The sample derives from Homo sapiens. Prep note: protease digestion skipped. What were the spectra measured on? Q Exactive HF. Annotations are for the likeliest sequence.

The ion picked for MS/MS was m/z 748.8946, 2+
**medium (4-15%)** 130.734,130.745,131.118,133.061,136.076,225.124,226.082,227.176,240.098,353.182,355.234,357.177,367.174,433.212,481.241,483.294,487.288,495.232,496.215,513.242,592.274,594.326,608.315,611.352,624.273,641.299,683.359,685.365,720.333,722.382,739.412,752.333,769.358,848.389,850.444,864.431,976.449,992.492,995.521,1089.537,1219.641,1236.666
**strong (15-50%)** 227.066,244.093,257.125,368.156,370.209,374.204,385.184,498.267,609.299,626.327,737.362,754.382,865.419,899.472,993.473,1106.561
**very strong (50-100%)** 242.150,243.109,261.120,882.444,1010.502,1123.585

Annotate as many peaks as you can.
133.061 y1, 261.120 y2, 374.204 y3, 487.288 y4, 242.150 b2, 370.209 b3, 498.267 b4, 626.327 b5, 754.382 b6, 882.444 b7, 1010.502 b8, 1123.585 b9, 1236.666 b10, 243.109 y2-18, 244.093 y2-17, 357.177 y3-17, 225.124 b2-17, 353.182 b3-17, 481.241 b4-17, 608.315 b5-18, 609.299 b5-17, 737.362 b6-17, 864.431 b7-18, 865.419 b7-17, 992.492 b8-18, 993.473 b8-17, 1106.561 b9-17, 1219.641 b10-17, 227.176 internal-LL, 257.125 internal-QQ, 355.234 internal-QLL, 385.184 internal-QQQ, 483.294 internal-QQLL, 513.242 internal-QQQQ

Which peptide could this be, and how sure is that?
{"LQQQQQQQLLQN": "95%"}

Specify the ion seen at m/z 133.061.
Assignment for m/z 133.061: y1, i.e. the last residue (N), charge 1+.

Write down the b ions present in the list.
b2, b3, b4, b5, b6, b7, b8, b9 and b10.